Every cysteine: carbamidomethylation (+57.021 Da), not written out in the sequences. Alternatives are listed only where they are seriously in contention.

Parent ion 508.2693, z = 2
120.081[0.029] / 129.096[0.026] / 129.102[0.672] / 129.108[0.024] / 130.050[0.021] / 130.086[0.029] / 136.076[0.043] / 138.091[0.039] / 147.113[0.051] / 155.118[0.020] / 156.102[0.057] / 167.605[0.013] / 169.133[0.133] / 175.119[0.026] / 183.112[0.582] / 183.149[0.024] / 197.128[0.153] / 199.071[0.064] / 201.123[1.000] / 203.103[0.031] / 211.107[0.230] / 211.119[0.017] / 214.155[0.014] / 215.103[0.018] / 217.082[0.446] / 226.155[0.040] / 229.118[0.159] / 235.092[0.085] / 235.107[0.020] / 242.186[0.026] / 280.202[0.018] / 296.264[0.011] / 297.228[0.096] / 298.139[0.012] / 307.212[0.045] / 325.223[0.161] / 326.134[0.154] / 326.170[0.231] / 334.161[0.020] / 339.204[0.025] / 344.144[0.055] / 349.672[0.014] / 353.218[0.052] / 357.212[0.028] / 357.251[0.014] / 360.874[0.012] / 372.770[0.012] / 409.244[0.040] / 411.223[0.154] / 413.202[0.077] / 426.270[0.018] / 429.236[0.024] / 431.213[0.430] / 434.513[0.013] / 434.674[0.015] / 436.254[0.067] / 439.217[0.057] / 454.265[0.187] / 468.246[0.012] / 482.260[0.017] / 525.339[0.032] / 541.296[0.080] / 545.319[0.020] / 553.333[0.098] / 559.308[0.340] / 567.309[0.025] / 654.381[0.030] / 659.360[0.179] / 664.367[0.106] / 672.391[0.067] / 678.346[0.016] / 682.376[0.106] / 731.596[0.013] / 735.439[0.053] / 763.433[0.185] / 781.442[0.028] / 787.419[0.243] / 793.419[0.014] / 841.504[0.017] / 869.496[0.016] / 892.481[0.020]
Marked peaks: {"y2": 235.092, "y3": 334.161, "y4": 431.213, "y5": 559.308, "y6": 672.391, "y7": 787.419, "b2": 229.118, "b3": 344.144, "b6": 682.376, "b7": 781.442, "y2-H2O": 217.082, "y4-H2O": 413.202, "y5-H2O": 541.296, "y6-H2O": 654.381, "b2-H2O": 211.107, "b3-H2O": 326.134, "b4-H2O": 439.217, "b5-H2O": 567.309, "b6-H2O": 664.367, "b7-H2O": 763.433, "b8-H2O": 892.481, "a2": 201.123, "internal PV-CO": 169.133, "internal PV": 197.128, "internal VD": 215.103, "internal KP": 226.155, "internal IK": 242.186, "internal KPV": 325.223, "internal PVE": 326.170, "internal DIK": 357.212, "internal DIKP": 454.265}
Proposed peptides:
* EVDIKPVES - very strong, 99%
Modifications: none | Formula: C44H74N10O17 | Calculated monoisotopic mass: 1014.5233 Da | Mass error: +0.7 ppm | Matched intensity: 63% | Bond coverage: 6 of 8

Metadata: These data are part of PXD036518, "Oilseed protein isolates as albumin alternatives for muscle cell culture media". Sample details: organism: Brassica napus; material: rapeseed protein isolate; extract: alkaline extraction, acid precipitation, soluble at pH 7.2, ultrafiltration 3 kDa. Digestion: trypsin. The mass spectrometer used was Orbitrap Exploris 480, with HCD as the fragmentation method.